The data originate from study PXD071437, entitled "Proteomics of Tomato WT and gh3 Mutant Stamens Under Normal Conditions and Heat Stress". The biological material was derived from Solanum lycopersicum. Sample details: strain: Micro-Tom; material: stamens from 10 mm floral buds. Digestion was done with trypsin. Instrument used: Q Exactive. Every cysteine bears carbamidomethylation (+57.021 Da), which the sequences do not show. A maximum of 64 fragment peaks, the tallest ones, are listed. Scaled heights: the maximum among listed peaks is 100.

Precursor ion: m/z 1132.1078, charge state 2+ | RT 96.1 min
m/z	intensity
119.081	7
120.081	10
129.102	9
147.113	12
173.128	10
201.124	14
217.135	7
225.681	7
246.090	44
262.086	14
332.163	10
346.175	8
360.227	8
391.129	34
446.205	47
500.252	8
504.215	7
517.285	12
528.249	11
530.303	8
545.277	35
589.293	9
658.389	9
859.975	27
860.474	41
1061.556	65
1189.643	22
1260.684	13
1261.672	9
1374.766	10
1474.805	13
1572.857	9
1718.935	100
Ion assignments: 147.113 is y1 | 1061.556 is y9 | 1189.643 is y10 | 1260.684 is y11 | 1474.805 is y13 | 1718.935 is y15 | 859.975 is y15^2 | 201.124 is b2 | 332.163 is b3 | 446.205 is b4 | 545.277 is b5 | 129.102 is y1-H2O | 528.249 is b5-NH3 | 173.128 is a2 | 517.285 is a5 | 246.090 is int MN | 346.175 is int PFT | 658.389 is int PFTLAK | 120.081 is Imm-F | 860.474 is y15^2 13C
Match: SLMNVPFTLAKPELEAEFVK
P(correct): 90%
Modifications: none
Calculated mass: 2262.1970 Da
Error: +1.8 ppm
Matched intensity: 79%
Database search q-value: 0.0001
Protein's organism: Solanum lycopersicum
Measured neutral mass: 2262.201 Da
Further peaks fit a co-eluting peptide: TCEIFVVGITPFPSHTCCNNLIIMNDNVK/3 at m/z 1131.87, with 262.086 is b2 | 360.227 is y3 | 391.129 is b3 | 504.215 is b4 | 589.293 is y5